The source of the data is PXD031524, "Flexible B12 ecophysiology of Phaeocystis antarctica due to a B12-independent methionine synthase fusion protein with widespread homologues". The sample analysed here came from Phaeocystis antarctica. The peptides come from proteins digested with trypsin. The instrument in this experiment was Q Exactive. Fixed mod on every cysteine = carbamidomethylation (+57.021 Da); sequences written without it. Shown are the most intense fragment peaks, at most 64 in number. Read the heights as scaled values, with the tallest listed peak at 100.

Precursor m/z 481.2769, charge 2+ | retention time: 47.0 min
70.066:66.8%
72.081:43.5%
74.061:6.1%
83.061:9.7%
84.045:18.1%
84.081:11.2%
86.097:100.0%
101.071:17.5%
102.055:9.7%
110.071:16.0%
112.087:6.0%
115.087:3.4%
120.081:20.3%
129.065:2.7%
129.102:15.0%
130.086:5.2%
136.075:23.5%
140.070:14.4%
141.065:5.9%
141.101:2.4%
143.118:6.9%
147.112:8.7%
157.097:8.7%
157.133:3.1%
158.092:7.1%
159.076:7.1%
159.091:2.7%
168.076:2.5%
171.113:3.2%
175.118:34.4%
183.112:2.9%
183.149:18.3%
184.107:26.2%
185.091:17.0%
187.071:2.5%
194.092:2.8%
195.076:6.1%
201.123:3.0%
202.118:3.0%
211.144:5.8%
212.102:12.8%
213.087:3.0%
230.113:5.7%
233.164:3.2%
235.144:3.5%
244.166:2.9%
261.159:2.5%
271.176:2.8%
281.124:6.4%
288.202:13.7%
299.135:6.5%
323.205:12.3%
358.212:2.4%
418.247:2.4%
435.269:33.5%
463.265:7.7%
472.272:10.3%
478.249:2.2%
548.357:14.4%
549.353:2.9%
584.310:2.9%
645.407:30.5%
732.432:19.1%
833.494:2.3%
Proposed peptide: QTSPIFLR
Estimated probability: 99%
Mods: none; Chemical formula: C44H72N12O12; Calculated mass: 960.5393 Da; Explained intensity: 65%; Cleavages seen: 7 of 7; Species: Phaeocystis antarctica
Fragment annotation: 70.07 [imm. P], 74.06 [imm. T], 84.05 [imm. Q-NH3], 86.10 [imm. L/I], 101.07 [a(1)], 112.09 [imm. R-NH3], 120.08 [imm. F], 157.10 [internal-SP-CO], 158.09 [y(1)-NH3], 175.12 [y(1)], 183.15 [internal-PI-CO], 185.09 [internal-SP], 202.12 [a(2)], 211.14 [internal-PI], 212.10 [b(2)-H2O], 213.09 [b(2)-NH3], 230.11 [b(2)], 233.16 [internal-IF-CO], 261.16 [internal-IF], 271.18 [y(2)-NH3], 288.20 [y(2)], 299.14 [b(3)-H2O], 323.21 [y(5)^2], 358.21 [y(6)-NH3^2], 418.25 [y(3)-NH3], 435.27 [y(3)], 472.27 [parent-H2O^2], 548.36 [y(4)], 645.41 [y(5)], 732.43 [y(6)], 833.49 [y(7)]